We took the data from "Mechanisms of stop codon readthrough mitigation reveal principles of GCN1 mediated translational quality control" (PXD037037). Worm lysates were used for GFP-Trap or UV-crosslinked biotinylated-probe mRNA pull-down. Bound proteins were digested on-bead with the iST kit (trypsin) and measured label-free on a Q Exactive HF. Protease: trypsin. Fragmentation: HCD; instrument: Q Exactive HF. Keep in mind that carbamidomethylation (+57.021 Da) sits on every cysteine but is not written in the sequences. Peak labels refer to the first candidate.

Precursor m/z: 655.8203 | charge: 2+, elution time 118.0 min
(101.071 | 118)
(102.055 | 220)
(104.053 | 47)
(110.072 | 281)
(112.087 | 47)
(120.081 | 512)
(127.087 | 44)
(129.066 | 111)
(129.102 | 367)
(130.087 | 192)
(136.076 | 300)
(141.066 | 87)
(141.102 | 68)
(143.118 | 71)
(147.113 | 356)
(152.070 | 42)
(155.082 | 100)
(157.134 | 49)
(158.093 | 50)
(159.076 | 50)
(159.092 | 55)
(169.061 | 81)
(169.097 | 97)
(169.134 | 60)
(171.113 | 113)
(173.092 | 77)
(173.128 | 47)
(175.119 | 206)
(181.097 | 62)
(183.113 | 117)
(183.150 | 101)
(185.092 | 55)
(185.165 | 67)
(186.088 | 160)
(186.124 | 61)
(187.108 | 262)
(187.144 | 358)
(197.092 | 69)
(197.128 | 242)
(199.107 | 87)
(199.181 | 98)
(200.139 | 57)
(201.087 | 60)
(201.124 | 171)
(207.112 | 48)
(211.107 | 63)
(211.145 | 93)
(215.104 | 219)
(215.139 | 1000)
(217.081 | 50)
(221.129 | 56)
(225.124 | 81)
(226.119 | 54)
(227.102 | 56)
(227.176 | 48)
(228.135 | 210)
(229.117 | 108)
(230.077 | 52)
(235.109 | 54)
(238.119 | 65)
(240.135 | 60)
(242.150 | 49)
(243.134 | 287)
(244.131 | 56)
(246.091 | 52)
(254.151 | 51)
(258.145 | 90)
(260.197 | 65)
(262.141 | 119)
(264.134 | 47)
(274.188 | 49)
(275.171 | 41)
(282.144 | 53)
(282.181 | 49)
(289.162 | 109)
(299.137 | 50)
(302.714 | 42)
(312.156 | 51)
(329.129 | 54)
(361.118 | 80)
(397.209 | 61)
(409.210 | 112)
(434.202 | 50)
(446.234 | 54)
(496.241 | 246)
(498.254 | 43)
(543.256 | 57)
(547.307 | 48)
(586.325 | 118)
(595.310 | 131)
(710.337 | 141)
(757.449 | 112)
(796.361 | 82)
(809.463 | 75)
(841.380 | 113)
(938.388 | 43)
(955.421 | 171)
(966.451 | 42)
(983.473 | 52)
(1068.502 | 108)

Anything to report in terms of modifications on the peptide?
No, nothing to report.

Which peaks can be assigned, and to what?
215.139 [a2] | 120.081 [Imm-F] | 129.102 [y1-H2O] | 147.113 [y1] | 243.134 [b2] | 496.241 [y4] | 102.055 [a1] | 130.087 [y1-NH3] | 955.421 [y8] | 710.337 [y6] | 595.310 [y5] | 262.141 [y2] | 841.380 [y7] | 409.210 [y3] | 1068.502 [y9] | 225.124 [b2-H2O] | 361.118 [internal NMD] | 244.131 [y2-H2O] | 104.053 [Imm-M] | 938.388 [y8-NH3]

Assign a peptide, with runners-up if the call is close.
EIINMDVSFDK
How sure: 99%